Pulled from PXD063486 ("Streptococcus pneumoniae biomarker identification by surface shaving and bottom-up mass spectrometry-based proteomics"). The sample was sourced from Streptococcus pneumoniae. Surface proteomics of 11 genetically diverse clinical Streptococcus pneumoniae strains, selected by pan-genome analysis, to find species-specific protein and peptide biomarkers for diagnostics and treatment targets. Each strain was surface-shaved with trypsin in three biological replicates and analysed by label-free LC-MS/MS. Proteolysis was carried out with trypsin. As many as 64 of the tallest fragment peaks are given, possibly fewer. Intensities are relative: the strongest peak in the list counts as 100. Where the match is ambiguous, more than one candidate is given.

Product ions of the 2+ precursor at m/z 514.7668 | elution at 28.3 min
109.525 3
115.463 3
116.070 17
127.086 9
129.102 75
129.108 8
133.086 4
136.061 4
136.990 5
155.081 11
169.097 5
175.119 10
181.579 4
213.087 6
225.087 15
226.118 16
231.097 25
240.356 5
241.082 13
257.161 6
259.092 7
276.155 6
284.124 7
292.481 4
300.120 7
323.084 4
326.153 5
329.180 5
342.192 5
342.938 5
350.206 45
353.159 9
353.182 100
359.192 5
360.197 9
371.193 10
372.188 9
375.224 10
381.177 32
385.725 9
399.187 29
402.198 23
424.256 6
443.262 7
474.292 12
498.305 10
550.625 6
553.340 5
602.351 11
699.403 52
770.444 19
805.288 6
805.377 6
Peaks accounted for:
129.102,y1-H2O
231.097,a2
241.082,b2-H2O
259.092,b2
276.155,y2
350.206,y6²⁺
375.224,y3
385.725,y7²⁺
424.256,int PQVV
474.292,y4
602.351,y5
699.403,y6
770.444,y7
ID: EEAPQVVEK
Reliability: 0.99
Modified residues: none
Formula: C44H73N11O17
Calculated monoisotopic mass: 1027.5186 Da
Precursor mass error: +0.4 ppm
Bonds covered: 6 of 8
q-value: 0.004
Peptide ends: one end was not made by the enzyme
Stretches of unproven order: E8-K9